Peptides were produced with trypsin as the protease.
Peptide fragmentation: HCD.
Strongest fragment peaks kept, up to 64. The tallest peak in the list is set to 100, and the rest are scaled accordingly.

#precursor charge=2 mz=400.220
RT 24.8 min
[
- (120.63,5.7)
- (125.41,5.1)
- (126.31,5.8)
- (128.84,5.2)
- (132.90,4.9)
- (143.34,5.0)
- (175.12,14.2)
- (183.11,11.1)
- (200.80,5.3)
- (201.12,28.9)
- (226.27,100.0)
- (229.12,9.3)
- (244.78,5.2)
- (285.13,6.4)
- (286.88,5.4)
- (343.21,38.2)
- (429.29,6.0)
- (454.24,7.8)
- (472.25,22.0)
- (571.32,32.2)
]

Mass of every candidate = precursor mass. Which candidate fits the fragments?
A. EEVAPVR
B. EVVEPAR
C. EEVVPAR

Result: B, EVVEPAR. A count of matched b and y ions gives 1 for A, 5 for B and 2 for C.

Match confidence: high, 98%
Marked peaks: 175.12 -> y1, 201.12 -> a2, 229.12 -> b2, 343.21 -> y3, 454.24 -> y4-H2O, 472.25 -> y4, 571.32 -> y5